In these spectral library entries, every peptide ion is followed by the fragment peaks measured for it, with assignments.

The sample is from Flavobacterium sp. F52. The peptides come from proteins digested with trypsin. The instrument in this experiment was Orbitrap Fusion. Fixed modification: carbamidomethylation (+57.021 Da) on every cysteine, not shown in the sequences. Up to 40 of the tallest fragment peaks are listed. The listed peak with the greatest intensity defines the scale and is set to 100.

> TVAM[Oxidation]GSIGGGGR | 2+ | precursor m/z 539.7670
270.144 [4]
288.156 [10]
324.130 [2]
325.192 [3]
343.193 [2]
346.183 [3] [y4]
361.186 [2]
373.190 [2]
379.153 [2]
396.194 [4]
403.204 [24] [y5]
439.708 [3] [y10^2+]
457.212 [2]
464.175 [2]
501.251 [2]
501.261 [2]
516.286 [11] [y6]
518.287 [2]
522.213 [2]
522.257 [2]
530.761 [7] [p-H2O^2+]
531.208 [2]
541.936 [2]
581.276 [5]
586.310 [2]
603.318 [16] [y7]
606.282 [2]
624.794 [3]
652.305 [2]
660.340 [64] [y8]
662.354 [3]
672.339 [2]
687.832 [2]
698.829 [2]
754.393 [2]
755.352 [6]
759.904 [2]
791.380 [25]
860.403 [4] [y10-H2O]
878.410 [100] [y10]
P(correct): 99%

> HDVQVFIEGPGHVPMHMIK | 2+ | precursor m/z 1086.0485
352.159 [100] [b3]
408.157 [25]
480.215 [65] [b4]
520.270 [30]
523.283 [49]
579.291 [87] [b5]
604.278 [33]
660.335 [37]
677.296 [30]
726.357 [72] [b6]
756.389 [80] [y6]
808.909 [28]
813.379 [28]
839.438 [92] [b7]
841.440 [31]
892.441 [29]
910.463 [54] [y16^2+]
911.965 [30]
927.478 [27]
943.456 [22]
955.446 [24]
956.473 [54]
957.446 [22]
960.010 [51] [y17^2+]
968.478 [27] [b8]
1001.296 [28]
1003.978 [44] [b18-H2O^2+]
1012.996 [38] [b18^2+]
1013.492 [79] [b18^2+ iso1]
1013.546 [40]
1027.504 [33]
1069.448 [28]
1077.042 [57] [p-H2O^2+]
1077.529 [68] [p-NH3^2+]
1078.538 [70]
1079.836 [24]
1087.973 [36]
1088.602 [78]
1117.546 [23]
1332.647 [38] [y12]
P(correct): 98%